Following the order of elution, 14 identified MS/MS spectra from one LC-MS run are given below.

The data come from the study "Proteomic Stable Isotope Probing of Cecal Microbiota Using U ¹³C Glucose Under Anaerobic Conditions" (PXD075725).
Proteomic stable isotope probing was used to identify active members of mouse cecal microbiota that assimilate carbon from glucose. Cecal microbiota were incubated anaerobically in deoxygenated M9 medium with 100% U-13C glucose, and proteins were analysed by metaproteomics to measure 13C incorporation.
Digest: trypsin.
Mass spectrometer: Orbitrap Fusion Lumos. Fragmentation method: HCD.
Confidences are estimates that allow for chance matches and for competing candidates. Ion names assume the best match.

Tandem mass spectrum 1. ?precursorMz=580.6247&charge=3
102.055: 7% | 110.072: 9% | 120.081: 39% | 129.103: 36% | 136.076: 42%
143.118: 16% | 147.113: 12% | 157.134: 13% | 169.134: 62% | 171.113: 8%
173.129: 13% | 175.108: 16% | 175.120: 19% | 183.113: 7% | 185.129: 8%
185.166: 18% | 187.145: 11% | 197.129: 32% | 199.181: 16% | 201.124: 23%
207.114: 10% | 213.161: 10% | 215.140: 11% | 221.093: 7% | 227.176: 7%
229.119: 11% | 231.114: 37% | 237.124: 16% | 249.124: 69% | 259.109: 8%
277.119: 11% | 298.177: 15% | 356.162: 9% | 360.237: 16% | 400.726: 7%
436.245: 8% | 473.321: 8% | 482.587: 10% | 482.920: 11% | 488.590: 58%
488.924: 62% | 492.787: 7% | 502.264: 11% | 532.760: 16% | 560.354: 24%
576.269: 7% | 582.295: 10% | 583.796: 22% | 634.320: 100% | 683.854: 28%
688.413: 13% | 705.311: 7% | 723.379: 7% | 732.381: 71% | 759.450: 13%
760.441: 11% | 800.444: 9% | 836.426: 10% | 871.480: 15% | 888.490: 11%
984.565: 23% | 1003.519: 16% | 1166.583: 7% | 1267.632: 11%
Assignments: {"y1 +R": 175.120, "y3 +GK": 360.237, "y4 +I": 473.321, "y5 +S": 560.354, "y6 +Q": 688.413, "y7 +A": 759.450, "y8 +E": 888.490, "y9 +D": 1003.519, "y9(2+)": 502.264, "y10 +Y": 1166.583, "y10(2+)": 583.796, "y11 +T": 1267.632, "y11(2+)": 634.320, "y12(2+) +V": 683.854, "y13(2+) +P": 732.381, "y13(3+)": 488.590, "b2 +EF": 277.119, "y13-18(2+)": 723.379, "b2-18": 259.109, "b3-18": 356.162, "a1": 102.055, "a2": 249.124, "internal IG-28": 143.118, "internal PV-28": 169.134, "internal IG": 171.113, "internal VT-28": 173.129, "internal VT-18": 183.113, "internal PV": 197.129, "internal VT": 201.124, "internal PVT": 298.177, "internal PVTYD": 576.269, "internal PVTYDE": 705.311, "imm F": 120.081, "imm Y": 136.076, "y13(3+) isotope": 488.924}
Peptide call: EFPVTYDEAQSIGKR
Confidence: firm
Calculated monoisotopic mass: 1738.8526 Da | Matched intensity: 69%

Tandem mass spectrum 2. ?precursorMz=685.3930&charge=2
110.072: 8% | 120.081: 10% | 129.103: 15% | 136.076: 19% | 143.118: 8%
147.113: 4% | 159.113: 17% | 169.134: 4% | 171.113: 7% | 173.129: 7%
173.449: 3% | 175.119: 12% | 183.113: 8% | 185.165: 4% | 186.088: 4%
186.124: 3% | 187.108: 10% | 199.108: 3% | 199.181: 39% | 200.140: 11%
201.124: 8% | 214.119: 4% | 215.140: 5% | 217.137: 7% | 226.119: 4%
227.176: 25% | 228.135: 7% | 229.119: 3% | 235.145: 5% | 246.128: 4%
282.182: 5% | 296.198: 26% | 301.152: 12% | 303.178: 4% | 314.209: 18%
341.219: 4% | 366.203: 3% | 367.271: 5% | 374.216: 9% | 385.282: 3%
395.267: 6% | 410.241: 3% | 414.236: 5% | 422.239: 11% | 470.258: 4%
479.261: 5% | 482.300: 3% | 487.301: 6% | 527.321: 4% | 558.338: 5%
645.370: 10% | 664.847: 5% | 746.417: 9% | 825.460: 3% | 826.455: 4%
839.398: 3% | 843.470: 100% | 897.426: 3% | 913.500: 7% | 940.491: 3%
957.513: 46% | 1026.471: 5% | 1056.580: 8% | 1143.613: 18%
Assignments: {"y1 +R": 175.119, "y2 +Q": 303.178, "y3 +A": 374.216, "y4 +L": 487.301, "y5 +A": 558.338, "y6 +S": 645.370, "y7 +T": 746.417, "y8 +P": 843.470, "y8(2+)": 422.239, "y9 +N": 957.513, "y9(2+)": 479.261, "y10 +V": 1056.580, "y11 +S": 1143.613, "b2 +LL": 227.176, "b3 +S": 314.209, "b5 +VN": 527.321, "y8-18": 825.460, "y9-17": 940.491, "y9-18(2+)": 470.258, "b3-18": 296.198, "b4-18": 395.267, "a2": 199.181, "internal SV-28": 159.113, "internal PT-28": 171.113, "internal LS-28": 173.129, "internal LS-18": 183.113, "internal VN-28": 186.124, "internal SV": 187.108, "internal PT": 199.108, "internal LS": 201.124, "internal VN": 214.119, "internal SVN": 301.152, "internal LSVN": 414.236}
Peptide call: LLSVNPTSALAQR
Confidence: firm
Calculated monoisotopic mass: 1368.7725 Da | Matched intensity: 72%

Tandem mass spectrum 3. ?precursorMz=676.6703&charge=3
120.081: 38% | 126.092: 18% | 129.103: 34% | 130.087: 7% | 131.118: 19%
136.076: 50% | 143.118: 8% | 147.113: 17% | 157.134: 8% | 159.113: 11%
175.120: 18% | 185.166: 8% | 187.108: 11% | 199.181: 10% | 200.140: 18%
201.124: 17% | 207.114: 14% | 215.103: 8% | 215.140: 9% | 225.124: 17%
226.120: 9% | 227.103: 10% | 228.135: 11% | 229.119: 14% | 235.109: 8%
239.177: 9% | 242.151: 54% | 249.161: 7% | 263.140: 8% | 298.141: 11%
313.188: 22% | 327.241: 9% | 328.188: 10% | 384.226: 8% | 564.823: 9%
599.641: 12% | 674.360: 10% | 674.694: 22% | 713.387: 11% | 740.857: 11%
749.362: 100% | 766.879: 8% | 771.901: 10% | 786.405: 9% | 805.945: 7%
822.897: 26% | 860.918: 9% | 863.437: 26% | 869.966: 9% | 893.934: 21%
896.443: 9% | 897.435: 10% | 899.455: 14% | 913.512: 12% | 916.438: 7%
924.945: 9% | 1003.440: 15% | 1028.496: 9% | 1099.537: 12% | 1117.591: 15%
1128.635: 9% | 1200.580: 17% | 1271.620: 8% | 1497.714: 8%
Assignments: {"y1 +R": 175.120, "y7": 899.455, "y8 +E": 1028.496, "y9 +A": 1099.537, "y10 +T": 1200.580, "y11 +A": 1271.620, "y13 +PE": 1497.714, "y13(2+)": 749.362, "y14(2+) +F": 822.897, "y16(2+) +AA": 893.934, "b2 +LQ": 242.151, "b3 +A": 313.188, "b4 +A": 384.226, "b2-17": 225.124, "internal PEA": 298.141, "imm F": 120.081}
Peptide call: LQAAFPEATAENC[Carbamidomethyl]SHLLR
Confidence: firm
Calculated monoisotopic mass: 2026.9895 Da | Matched intensity: 39%

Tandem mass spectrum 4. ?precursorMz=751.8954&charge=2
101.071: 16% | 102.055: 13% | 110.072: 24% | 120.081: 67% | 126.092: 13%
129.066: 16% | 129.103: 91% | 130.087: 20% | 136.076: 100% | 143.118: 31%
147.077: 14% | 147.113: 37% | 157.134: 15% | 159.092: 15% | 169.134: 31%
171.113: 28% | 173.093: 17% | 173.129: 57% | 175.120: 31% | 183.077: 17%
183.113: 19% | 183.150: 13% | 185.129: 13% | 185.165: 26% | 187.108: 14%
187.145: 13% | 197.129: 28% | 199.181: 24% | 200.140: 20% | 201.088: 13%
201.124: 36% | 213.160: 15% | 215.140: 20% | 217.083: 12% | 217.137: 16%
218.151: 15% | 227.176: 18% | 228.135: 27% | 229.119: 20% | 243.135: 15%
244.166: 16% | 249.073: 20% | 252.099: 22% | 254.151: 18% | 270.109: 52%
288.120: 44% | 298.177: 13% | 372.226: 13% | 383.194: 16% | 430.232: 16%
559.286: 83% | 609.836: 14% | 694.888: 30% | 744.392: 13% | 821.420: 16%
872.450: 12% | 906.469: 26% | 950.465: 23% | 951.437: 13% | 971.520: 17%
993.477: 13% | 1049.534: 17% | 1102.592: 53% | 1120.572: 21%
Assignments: {"y1 +K": 147.113, "y5": 559.286, "y8 +TFV": 906.469, "y10 +PV": 1102.592, "b2 +EA": 201.088, "b3 +S": 288.120, "y1-18": 129.103, "y1-17": 130.087, "b2-18": 183.077, "b3-18": 270.109, "b4-18": 383.194, "a1": 102.055, "a2": 173.093, "internal SLP": 298.177, "imm F": 120.081}
Peptide call: EASLPVTFVPNSNK
Confidence: good
Calculated monoisotopic mass: 1501.7777 Da | Matched intensity: 35%

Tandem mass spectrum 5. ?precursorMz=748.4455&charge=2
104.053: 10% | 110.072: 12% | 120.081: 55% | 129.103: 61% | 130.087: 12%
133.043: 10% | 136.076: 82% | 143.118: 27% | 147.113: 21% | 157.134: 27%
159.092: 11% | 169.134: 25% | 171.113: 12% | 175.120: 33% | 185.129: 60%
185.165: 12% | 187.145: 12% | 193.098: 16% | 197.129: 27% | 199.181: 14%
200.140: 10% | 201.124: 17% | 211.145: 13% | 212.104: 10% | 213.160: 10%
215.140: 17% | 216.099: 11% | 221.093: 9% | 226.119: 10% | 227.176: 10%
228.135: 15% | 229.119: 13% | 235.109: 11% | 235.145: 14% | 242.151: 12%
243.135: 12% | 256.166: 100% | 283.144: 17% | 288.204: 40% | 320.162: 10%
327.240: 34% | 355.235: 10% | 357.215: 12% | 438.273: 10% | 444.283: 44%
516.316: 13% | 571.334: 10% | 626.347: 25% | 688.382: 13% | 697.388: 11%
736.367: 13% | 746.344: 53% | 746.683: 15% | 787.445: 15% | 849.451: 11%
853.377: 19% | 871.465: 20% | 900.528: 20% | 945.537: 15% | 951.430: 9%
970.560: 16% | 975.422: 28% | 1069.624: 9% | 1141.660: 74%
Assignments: {"y1 +K": 147.113, "y5": 516.316, "y10": 945.537, "y12 +PV": 1141.660, "y12(2+)": 571.334, "b2 +LA": 185.129, "b3 +A": 256.166, "b4 +V": 355.235, "y1-18": 129.103, "y1-17": 130.087, "a2": 157.134, "a4": 327.240, "internal AAV": 242.151}
Peptide call: LAAVPVTSAAVALQGK
Confidence: good
Calculated monoisotopic mass: 1494.8770 Da | Matched intensity: 32%

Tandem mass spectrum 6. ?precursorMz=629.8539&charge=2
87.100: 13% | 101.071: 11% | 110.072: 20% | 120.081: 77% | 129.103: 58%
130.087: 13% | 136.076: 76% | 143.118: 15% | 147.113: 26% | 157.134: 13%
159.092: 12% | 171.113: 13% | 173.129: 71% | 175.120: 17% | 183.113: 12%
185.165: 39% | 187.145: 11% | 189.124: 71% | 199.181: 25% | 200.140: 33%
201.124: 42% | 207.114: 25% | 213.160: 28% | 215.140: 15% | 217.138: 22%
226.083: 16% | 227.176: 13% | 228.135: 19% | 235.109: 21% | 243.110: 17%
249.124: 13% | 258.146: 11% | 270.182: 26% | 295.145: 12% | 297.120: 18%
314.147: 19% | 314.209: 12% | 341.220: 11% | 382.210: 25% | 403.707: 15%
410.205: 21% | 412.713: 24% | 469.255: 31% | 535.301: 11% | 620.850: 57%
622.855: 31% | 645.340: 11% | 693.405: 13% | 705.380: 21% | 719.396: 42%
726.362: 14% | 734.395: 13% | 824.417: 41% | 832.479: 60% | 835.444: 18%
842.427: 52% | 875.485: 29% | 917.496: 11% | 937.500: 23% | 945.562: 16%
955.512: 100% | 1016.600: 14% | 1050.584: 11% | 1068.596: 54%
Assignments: {"y1 +K": 147.113, "y7": 719.396, "y8 +L": 832.479, "y9 +I": 945.562, "y10 +A": 1016.600, "b2 +QN": 243.110, "b3 +A": 314.147, "y1-18": 129.103, "y1-17": 130.087, "b2-17": 226.083, "b3-17": 297.120, "b4-17": 410.205, "a1": 101.071, "prec-18(2+)": 620.850}
Peptide call: QNAILSDIASVK
Confidence: good
Calculated monoisotopic mass: 1257.6929 Da | Matched intensity: 23%

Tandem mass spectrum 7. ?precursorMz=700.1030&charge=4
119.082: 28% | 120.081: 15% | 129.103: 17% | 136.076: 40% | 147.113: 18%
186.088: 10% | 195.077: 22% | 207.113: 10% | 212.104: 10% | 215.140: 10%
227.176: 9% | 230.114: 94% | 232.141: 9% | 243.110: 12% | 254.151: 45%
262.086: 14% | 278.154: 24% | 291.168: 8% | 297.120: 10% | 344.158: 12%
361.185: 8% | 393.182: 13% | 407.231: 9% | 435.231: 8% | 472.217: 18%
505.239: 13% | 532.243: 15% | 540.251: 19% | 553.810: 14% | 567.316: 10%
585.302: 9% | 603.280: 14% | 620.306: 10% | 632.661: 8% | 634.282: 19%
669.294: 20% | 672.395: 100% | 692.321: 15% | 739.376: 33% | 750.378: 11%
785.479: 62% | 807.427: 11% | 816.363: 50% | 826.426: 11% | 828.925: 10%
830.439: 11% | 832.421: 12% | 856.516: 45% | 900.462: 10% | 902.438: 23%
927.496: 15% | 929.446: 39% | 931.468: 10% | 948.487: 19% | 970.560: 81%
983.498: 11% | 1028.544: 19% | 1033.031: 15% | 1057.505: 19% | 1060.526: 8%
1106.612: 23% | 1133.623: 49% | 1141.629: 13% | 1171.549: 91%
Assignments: {"y2 +GR": 232.141, "y5 +TGD": 505.239, "y6 +E": 634.282, "y8 +VV": 832.421, "y16(2+)": 826.426, "y18(2+) +PF": 948.487, "y18(3+)": 632.661, "b7": 739.376, "b8 +Y": 902.438, "b18(2+)": 983.498, "b19(2+) +V": 1033.031, "b7-18(2+)": 361.185, "imm F": 120.081, "imm Y": 136.076}
Peptide call: ARPEIGDYPFTTIHPNVGVVETGDGR
Confidence: good
Calculated monoisotopic mass: 2796.3831 Da | Matched intensity: 16%
Apparently also in the isolation window: TQNQLFEFDMK [z=2] - y1 147.113, b2 230.114, y2 278.154, b3 344.158, y3 393.182, b4 472.217, y4 540.251, b5 585.302, y5 669.294, y6 816.363, y7 929.446, y8 1057.505, y9 1171.549

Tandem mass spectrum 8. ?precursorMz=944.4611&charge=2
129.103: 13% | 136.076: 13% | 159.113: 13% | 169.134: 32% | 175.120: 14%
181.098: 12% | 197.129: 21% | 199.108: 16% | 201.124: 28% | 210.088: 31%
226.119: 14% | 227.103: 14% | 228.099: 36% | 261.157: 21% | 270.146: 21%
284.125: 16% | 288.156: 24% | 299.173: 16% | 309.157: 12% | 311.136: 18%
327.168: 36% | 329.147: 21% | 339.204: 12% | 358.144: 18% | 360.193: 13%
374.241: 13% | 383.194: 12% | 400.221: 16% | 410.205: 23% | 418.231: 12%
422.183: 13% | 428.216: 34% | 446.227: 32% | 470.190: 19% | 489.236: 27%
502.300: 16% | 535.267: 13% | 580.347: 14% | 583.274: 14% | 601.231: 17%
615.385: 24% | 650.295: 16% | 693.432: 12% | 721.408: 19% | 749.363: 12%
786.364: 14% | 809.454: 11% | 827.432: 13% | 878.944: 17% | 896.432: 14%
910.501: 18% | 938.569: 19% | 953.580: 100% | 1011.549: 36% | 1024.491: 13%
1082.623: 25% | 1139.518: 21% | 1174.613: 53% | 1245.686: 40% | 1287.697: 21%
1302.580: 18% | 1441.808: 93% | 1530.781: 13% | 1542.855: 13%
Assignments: {"y1 +R": 175.120, "y7": 809.454, "y8 +T": 910.501, "y9 +T": 1011.549, "y10 +Y": 1174.613, "y11 +I": 1287.697, "y14 +GGE": 1530.781, "y16(2+) +PE": 878.944, "b3 +MPE": 358.144, "b6 +GGE": 601.231, "imm Y": 136.076}
Peptide call: MPEGGEIYTTSGILTYR
Confidence: firm
Calculated monoisotopic mass: 1886.9084 Da | Matched intensity: 17%

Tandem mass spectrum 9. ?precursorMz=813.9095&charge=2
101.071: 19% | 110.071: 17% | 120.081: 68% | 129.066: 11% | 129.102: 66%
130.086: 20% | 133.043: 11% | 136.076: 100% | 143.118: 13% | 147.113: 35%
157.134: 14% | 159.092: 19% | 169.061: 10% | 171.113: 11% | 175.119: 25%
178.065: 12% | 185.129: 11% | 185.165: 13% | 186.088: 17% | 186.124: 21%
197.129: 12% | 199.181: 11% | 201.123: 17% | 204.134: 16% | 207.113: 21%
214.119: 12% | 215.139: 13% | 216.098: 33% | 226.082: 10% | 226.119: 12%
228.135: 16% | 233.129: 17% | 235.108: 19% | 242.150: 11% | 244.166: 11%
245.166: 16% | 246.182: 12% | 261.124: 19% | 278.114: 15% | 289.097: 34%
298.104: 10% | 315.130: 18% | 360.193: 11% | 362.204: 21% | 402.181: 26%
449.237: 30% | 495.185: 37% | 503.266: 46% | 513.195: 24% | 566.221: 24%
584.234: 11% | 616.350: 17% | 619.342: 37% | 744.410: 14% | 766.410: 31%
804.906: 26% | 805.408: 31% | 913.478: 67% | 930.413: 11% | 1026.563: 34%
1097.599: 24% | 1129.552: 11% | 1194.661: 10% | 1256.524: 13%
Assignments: {"y1 +K": 147.113, "y2 +G": 204.134, "y4 +GT": 362.204, "y5 +S": 449.237, "y7 +GL": 619.342, "y8 +F": 766.410, "y9 +F": 913.478, "y10 +I": 1026.563, "y11 +A": 1097.599, "b2 +QG": 186.088, "b3 +E": 315.130, "y1-18": 129.102, "y1-17": 130.086, "y2-18": 186.124, "b2-17": 169.061, "b3-17": 298.104, "b5-17": 513.195, "b6-17": 584.234, "a1": 101.071, "prec-18(2+)": 804.906, "internal GTG": 216.098, "imm F": 120.081, "prec-18(2+) isotope": 805.408}
Peptide call: QGENTAIFFGLSGTGK
Confidence: firm
Calculated monoisotopic mass: 1625.8049 Da | Matched intensity: 47%

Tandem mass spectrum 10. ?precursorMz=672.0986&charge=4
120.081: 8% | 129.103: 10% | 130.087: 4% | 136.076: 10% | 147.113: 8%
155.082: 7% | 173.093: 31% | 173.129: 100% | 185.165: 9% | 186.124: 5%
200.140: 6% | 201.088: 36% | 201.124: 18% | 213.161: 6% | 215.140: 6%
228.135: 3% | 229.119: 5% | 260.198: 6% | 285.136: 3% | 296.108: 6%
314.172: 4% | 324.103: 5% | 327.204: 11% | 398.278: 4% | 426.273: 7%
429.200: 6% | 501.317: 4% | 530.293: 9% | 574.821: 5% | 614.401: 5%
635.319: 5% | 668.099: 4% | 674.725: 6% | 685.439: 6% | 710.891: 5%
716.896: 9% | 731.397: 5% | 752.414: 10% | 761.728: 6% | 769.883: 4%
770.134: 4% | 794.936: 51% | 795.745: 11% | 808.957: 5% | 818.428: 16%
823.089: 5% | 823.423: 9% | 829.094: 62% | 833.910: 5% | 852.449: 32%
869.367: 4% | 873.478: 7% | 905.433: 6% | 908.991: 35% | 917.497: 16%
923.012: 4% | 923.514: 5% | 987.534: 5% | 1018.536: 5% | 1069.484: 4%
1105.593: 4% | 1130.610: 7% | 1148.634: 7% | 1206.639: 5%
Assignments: {"y1 +K": 147.113, "y2 +L": 260.198, "y11": 1148.634, "y11(2+)": 574.821, "y14(2+) +GNI": 716.896, "y15(2+) +A": 752.414, "y16(2+) +L": 808.957, "y17(2+) +E": 873.478, "y18(2+) +V": 923.012, "y19(2+) +E": 987.534, "y22(3+) +DGH": 761.728, "y24(3+) +TT": 829.094, "b2 +SI": 201.124, "b10": 1069.484, "y1-18": 129.103, "y1-17": 130.087, "y4-18": 398.278, "a2": 173.129, "internal IGG": 228.135, "internal ELA": 314.172, "imm F": 120.081, "y18(2+) isotope": 923.514}
Peptide call: SITTDGHEVELAGNIGGFKDVEGVLK
Confidence: good
Calculated monoisotopic mass: 2684.3657 Da | Matched intensity: 41%

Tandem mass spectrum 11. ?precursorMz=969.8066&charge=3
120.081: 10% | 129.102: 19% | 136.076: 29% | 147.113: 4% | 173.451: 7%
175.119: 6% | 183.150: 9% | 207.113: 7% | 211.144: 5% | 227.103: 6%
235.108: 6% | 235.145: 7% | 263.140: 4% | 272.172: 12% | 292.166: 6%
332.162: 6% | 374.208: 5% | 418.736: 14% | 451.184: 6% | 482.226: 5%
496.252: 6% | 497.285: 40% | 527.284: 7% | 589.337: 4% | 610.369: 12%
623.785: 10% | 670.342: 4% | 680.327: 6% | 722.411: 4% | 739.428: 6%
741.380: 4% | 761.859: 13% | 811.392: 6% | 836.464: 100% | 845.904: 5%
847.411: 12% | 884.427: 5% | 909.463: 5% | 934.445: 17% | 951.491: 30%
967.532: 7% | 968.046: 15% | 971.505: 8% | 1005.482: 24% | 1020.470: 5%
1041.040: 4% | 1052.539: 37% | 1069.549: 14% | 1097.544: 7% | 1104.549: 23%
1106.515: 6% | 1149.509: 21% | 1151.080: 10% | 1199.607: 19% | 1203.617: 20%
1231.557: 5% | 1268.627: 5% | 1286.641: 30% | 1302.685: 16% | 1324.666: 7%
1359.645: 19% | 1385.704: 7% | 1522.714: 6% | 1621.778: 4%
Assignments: {"y1 +R": 175.119, "y2 +P": 272.172, "y4 +PQ": 497.285, "y5 +L": 610.369, "y7 +PE": 836.464, "y7(2+)": 418.736, "y8 +D": 951.491, "y9 +T": 1052.539, "y10 +F": 1199.607, "y11 +S": 1286.641, "y12 +V": 1385.704, "b2 +KY": 292.166, "b5 +PTV": 589.337, "b9": 1020.470, "b10 +E": 1149.509, "b11(2+) +P": 623.785, "b12 +I": 1359.645, "b12(2+)": 680.327, "b13 +Y": 1522.714, "b13(2+)": 761.859, "b14 +V": 1621.778, "b14(2+)": 811.392, "y11-18": 1268.627, "b15-18(2+)": 845.904, "internal PI-28": 183.150, "internal SF-28": 207.113, "internal PI": 211.144, "internal EP": 227.103, "internal SF": 235.108, "internal YV-28": 235.145, "internal YV": 263.140, "internal PIY": 374.208, "internal SFTD": 451.184, "imm F": 120.081, "imm Y": 136.076}
Peptide call: KYPTVSDNDEPIYVSFTDPELPQPR
Confidence: firm
Calculated monoisotopic mass: 2906.3974 Da | Matched intensity: 65%

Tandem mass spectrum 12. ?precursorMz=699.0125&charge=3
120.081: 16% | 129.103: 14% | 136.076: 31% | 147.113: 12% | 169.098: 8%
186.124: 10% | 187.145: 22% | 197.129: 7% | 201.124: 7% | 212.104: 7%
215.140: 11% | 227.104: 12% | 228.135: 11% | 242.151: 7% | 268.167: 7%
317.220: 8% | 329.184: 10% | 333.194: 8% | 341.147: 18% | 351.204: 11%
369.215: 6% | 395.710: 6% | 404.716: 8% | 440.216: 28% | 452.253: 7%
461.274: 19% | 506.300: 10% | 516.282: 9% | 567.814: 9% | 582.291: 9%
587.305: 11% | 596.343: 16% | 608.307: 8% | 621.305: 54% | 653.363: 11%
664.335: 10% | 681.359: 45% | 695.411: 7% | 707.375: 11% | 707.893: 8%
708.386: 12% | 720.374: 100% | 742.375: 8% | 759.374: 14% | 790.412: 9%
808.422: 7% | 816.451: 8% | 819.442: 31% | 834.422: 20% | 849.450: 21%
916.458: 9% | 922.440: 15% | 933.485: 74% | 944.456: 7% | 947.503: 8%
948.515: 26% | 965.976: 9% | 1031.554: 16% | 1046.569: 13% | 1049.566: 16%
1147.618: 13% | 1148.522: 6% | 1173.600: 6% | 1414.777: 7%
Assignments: {"y1 +K": 147.113, "y2 +W": 333.194, "y7": 834.422, "y8 +L": 947.503, "y10 +PE": 1173.600, "y10(2+)": 587.305, "b6": 759.374, "b7 +Y": 922.440, "y1-18": 129.103, "imm Y": 136.076}
Peptide call: KVEC[Carbamidomethyl]LEYPELGMEAIWK
Confidence: good
Calculated monoisotopic mass: 2094.0166 Da | Matched intensity: 14%
Apparently also in the isolation window: AGLPNEVPAVTLNVVC[Carbamidomethyl]GSGLK [z=3] - b3 242.151, y3 317.220, y5 461.274, b6 582.291, y6 621.305, b7 681.359, y7 720.374, y8 819.442, b9 849.450, y9 933.485, b10 948.515, y10 1046.569, b11 1049.566, y11 1147.618, y14 1414.777

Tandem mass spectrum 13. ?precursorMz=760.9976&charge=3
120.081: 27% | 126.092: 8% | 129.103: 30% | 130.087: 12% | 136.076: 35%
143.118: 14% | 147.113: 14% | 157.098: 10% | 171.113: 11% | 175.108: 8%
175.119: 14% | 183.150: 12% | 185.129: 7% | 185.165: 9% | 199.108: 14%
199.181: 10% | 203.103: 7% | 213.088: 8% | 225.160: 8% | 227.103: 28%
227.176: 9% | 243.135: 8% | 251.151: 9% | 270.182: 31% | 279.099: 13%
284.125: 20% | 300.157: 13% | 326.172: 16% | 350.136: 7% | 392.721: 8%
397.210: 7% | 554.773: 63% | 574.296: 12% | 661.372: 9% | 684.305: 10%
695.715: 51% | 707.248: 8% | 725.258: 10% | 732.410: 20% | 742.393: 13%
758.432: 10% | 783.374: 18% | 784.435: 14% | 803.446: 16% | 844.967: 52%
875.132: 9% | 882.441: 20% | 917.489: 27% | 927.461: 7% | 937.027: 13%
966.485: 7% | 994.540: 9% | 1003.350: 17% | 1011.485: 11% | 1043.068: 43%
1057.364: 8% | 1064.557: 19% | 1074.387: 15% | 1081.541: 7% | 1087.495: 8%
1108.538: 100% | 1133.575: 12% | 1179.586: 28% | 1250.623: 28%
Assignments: {"y1 +K": 147.113, "y5": 684.305, "y6 +V": 783.374, "y7 +V": 882.441, "y8 +E": 1011.485, "y9 +P": 1108.538, "y9(2+)": 554.773, "b6": 725.258, "b8 +YD": 1003.350, "b9 +A": 1074.387, "y1-18": 129.103, "y1-17": 130.087, "b6-18": 707.248, "b9-17": 1057.364, "internal VPE": 326.172, "internal YDA": 350.136, "internal AVPE": 397.210, "imm Y": 136.076}
Peptide call: EAC[Carbamidomethyl]NSYYDAVPEVVENYMK
Confidence: firm
Calculated monoisotopic mass: 2279.9715 Da | Matched intensity: 36%

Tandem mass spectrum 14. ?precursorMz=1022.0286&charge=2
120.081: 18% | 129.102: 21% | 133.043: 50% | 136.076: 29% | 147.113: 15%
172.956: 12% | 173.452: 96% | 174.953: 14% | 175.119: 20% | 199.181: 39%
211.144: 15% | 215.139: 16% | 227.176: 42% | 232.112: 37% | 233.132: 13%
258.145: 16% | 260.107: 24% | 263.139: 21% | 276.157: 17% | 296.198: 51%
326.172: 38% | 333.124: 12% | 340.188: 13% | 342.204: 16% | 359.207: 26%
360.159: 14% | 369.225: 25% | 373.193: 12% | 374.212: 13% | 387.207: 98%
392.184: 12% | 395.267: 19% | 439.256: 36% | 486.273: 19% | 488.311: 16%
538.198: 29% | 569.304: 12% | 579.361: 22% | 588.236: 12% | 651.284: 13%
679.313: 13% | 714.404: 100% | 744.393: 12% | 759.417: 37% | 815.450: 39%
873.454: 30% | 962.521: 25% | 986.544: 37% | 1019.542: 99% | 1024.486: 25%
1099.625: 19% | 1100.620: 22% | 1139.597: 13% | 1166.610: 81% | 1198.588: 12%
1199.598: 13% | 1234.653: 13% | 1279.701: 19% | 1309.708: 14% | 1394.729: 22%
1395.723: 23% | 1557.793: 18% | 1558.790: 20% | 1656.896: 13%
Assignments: {"y1 +K": 147.113, "y2 +E": 276.157, "y4 +LV": 488.311, "y6 +PE": 714.404, "y7 +T": 815.450, "y8 +F": 962.521, "y9 +G": 1019.542, "y10 +F": 1166.610, "y11 +L": 1279.701, "y12 +D": 1394.729, "y13 +Y": 1557.793, "b2 +LL": 227.176, "b3 +C[Carbamidomethyl]": 387.207, "b4 +V": 486.273, "y1-18": 129.102, "y2-18": 258.145, "a2": 199.181, "a3": 359.207, "internal C[Carbamidomethyl]V-28": 232.112, "internal C[Carbamidomethyl]V": 260.107, "internal VY": 263.139, "internal PEL": 340.188, "internal ELV": 342.204, "internal LC[Carbamidomethyl]V": 373.193, "internal YDL": 392.184, "internal PELV": 439.256, "internal C[Carbamidomethyl]VYD": 538.198, "imm F": 120.081, "imm C(cam)": 133.043, "imm Y": 136.076, "y12 isotope": 1395.723, "y13 isotope": 1558.790}
Peptide call: LLC[Carbamidomethyl]VYDLFGFTPELVEK
Confidence: firm
Calculated monoisotopic mass: 2042.0435 Da | Matched intensity: 60%